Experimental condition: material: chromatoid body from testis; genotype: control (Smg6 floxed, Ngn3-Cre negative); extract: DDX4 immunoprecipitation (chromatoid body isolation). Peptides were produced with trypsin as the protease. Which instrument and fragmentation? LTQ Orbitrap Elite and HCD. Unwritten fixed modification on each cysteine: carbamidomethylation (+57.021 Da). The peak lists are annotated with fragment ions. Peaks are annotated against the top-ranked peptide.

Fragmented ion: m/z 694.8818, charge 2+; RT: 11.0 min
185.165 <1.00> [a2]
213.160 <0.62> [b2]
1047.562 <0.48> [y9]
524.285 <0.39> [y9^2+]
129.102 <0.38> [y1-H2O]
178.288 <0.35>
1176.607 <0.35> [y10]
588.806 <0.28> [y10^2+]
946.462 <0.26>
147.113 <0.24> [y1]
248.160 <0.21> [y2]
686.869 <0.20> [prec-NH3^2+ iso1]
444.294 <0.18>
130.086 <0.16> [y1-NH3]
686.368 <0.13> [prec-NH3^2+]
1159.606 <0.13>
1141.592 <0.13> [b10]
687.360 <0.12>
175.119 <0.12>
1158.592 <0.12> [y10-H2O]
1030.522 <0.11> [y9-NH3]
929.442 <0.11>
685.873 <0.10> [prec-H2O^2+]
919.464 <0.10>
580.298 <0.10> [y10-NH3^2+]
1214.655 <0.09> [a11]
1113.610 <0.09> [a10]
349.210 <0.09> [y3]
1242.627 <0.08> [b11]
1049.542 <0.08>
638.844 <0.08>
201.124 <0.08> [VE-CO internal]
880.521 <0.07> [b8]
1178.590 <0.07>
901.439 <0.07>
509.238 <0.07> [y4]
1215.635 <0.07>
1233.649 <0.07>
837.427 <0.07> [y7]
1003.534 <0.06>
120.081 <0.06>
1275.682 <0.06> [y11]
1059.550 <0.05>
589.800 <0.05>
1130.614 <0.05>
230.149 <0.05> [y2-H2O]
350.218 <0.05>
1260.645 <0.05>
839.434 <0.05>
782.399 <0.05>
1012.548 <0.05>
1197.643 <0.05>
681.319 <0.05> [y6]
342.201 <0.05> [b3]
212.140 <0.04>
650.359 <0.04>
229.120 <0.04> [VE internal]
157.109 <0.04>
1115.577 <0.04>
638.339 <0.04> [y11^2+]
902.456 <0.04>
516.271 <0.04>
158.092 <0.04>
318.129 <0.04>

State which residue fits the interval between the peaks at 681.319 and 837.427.
The gap amounts to 156.108; the matching residue is arginine (R) at residue mass 156.101.

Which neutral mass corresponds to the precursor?
Take the m/z, subtract 1.00728, multiply what remains by 2, and you get 1387.749 Da.

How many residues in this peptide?
It contains 12 residues.

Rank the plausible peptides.
LVEPLRATCTTK
Confidence in the match: very high
Close rivals: none found

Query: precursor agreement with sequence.
Calculated m/z 694.8819 implies an error of -0.2 ppm.

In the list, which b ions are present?
b2, b3, b8, b10 and b11.

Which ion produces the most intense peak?
m/z 185.165 is assigned as a2, that is, the first 2 residues (LV), charge 1+, minus CO.